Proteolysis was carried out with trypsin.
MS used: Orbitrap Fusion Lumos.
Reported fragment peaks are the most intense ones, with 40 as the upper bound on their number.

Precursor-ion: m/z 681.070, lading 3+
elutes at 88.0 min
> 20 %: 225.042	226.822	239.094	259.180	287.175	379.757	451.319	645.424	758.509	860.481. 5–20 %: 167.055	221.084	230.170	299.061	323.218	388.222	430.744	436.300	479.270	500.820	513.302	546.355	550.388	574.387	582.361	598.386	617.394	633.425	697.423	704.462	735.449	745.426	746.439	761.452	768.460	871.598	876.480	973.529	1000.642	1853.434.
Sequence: (+304.21)-GLVALIEASDAM(+15.99)VK(+304.21) 90%
Modified residues: a TMTpro tag on the N-terminus, oxidation on M12 and a TMTpro tag on K14 | Explained intensity: 36% | Bond coverage: 9 of 13 | Neutral mass: 2040.188 Da
Peak assignments: y1 = 451.319; b5 = 758.509; b4 = 645.424; y2 = 550.388; b3 = 574.387; b7 = 1000.642; y3 = 697.423; y4-CH4SO = 704.462; b6 = 871.598; y3-CH4SO = 633.425; y4 = 768.460
Looks chimeric with: (+304.21)-QIAENPILLYMK(+304.21) (3+, m/z 681.07): b2 = 546.355; y2 = 582.361; b3 = 617.394; y3 = 745.426; b4 = 746.439; b5 = 860.481